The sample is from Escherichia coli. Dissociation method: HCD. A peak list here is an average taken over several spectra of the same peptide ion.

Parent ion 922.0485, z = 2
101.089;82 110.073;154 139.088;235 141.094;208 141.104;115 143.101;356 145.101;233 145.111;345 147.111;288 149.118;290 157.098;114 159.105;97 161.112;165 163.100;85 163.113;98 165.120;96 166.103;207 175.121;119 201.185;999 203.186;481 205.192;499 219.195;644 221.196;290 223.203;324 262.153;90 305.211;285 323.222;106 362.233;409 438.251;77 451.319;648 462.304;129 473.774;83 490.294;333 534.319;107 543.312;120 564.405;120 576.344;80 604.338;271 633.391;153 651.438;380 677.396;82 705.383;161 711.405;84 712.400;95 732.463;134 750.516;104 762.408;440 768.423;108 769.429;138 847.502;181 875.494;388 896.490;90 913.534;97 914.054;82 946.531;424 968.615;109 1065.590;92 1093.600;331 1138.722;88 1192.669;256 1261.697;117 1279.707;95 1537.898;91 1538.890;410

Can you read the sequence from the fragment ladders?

The precursor, m/z 922.0485 with charge state 2+, has neutral mass 1842.082 Da.

Reading from the C-terminal end, the y series starts at water plus a proton (19.018):
y1 451.319: +432.301 = K(+304.21)
y2 564.405: +113.086 = L/I
y3 651.438: +87.033 = S
y 968.615: +317.177 = a stretch that the mass alone does not identify
y 1138.722: +170.107 = a gap (could be A + V, or G + L/I, in either order)
Subtract the last y ion from the whole peptide (MH+): 704.37 = a stretch that the mass alone does not identify

For the b series, read from the N-terminus and start from a proton (1.007):
b1 362.233: +361.226 = G with the terminal +304.21
b2 490.294: +128.061 = Q
b3 604.338: +114.044 = N
b4 705.383: +101.045 = T
b5 762.408: +57.025 = G
b6 875.494: +113.086 = L/I
b7 946.531: +71.037 = A
b8 1093.600: +147.069 = F
b9 1192.669: +99.069 = V
b10 1279.707: +87.038 = S
Step from the last b ion to MH+ less water: 545.37 = a gap (could be K(+304.21) + L/I, in either order)

Calculated mass 1842.082 Da; matched peptide [iTRAQ8plex]-GQNTGIAFVSLK[iTRAQ8plex]. The ladders do not distinguish L from I.

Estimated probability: 0.99
Peak labels: 305.211 is intact tag, 362.233 is b_1, 451.319 is y_1, 462.304 is a_2, 490.294 is b_2, 564.405 is y_2, 576.344 is a_3, 604.338 is b_3, 651.438 is y_3, 677.396 is a_4, 705.383 is b_4, 762.408 is b_5, 847.502 is a_6, 875.494 is b_6, 913.534 is precursor-NH3²⁺, 946.531 is b_7, 968.615 is y_6, 1065.590 is a_8, 1093.600 is b_8, 1138.722 is y_8, 1192.669 is b_9, 1261.697 is b_10-H2O, 1279.707 is b_10